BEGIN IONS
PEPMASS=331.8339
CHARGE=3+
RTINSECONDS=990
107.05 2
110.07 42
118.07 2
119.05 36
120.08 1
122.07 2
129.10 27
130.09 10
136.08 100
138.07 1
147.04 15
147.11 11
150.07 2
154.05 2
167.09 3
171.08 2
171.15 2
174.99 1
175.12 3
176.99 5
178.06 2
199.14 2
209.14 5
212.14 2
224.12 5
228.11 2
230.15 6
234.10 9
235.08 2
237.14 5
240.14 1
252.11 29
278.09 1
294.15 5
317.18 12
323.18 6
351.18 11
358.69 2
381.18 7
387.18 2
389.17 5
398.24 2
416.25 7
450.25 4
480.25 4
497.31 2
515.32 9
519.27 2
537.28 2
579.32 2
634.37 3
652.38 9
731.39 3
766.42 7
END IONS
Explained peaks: 136.08 (imm(Y)); 110.07 (imm(H)); 252.11 (int GGH); 129.10 (y(1)-H2O); 317.18 (y(3)-CH4SO); 351.18 (int GGHV); 147.11 (y(1)); 130.09 (y(1)-NH3); 652.38 (y(6)-CH4SO); 515.32 (y(5)-CH4SO); 416.25 (y(4)-CH4SO); 766.42 (y(8)-CH4SO); 381.18 (y(3)); 230.15 (y(2)-CH4SO); 237.14 (int HV); 294.15 (y(2)); 209.14 (int HV-CO); 480.25 (y(4)); 199.14 (int VV); 579.32 (y(5)); 235.08 (int SM[+15.9949]); 358.69 (y(6)++); 171.15 (int VV-CO)
Top hit: YGGHVVSM[+15.9949]K (confidence 99%)
Calculated monoisotopic mass: 992.4750 Da | Share of listed intensity explained: 71% | Bond coverage: 6 of 8 | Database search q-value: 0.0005 | Source protein: Ig-like domain-containing protein (HMPREF9195_00750, A0AA87TFF9) | Neutral mass: 992.480 Da

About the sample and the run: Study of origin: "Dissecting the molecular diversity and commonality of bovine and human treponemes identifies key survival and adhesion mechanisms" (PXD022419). Recorded for this sample: organism: Treponema sp. T19; material: cell pellet. Protein digestion was performed with trypsin. Measured on Q Exactive.